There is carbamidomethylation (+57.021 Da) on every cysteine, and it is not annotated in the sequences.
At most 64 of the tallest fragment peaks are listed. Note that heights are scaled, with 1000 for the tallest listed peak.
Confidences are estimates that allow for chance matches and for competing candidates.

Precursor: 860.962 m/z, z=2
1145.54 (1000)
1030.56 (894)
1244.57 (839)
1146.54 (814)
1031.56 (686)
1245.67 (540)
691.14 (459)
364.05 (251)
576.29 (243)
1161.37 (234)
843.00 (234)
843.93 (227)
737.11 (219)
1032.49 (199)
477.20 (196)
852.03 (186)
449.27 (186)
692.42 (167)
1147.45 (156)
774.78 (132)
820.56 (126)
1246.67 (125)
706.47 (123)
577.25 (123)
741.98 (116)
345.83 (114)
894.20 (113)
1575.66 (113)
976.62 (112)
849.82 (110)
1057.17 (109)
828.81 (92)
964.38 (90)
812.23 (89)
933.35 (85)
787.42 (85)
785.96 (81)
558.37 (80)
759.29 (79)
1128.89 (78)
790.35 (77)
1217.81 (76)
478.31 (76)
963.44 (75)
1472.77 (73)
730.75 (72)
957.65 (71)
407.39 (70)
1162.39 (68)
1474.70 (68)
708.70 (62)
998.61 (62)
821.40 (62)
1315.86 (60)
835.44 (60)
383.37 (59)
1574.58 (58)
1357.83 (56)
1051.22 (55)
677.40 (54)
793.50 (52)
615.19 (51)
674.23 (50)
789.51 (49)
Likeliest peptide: FTDIVDPLNGELFLK
Reliability: 99%
Not ruled out: none in contention
PTMs: none | Backbone bonds with an ion: 11 of 14 | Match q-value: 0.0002 | Taxon: Ceratopteris richardii | Order taken from the database: G10-L12, F13-L14
Assigned peaks:
| m/z | ion |
|---|---|
| 364.05 | b3 |
| 407.39 | y3 |
| 449.27 | a4 |
| 477.20 | b4 |
| 478.31 | b4 isotope |
| 558.37 | b5-H2O |
| 576.29 | b5 |
| 577.25 | b5 isotope |
| 674.23 | b6-NH3 |
| 691.14 | b6 |
| 706.47 | y6 |
| 737.11 | y13 2+ |
| 787.42 | y14 2+ |
| 820.56 | y7 |
| 821.40 | y7 isotope |
| 852.03 | parent-H2O 2+ |
| 933.35 | y8 |
| 998.61 | b9-NH3 |
| 1030.56 | y9 |
| 1031.56 | y9 isotope |
| 1145.54 | y10 |
| 1146.54 | y10 isotope |
| 1244.57 | y11 |
| 1245.67 | y11 isotope |
| 1357.83 | y12 |
| 1472.77 | y13 |
| 1574.58 | b14 |

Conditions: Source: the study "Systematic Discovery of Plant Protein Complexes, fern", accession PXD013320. The sample was sourced from Ceratopteris richardii. Conditions of this sample: run type: fraction series; material: frond extract; extract: native extract, size exclusion chromatography. Cleavage enzyme: trypsin. The data come from Orbitrap Fusion. Low-resolution MS/MS; allow 0.5 m/z on fragment masses.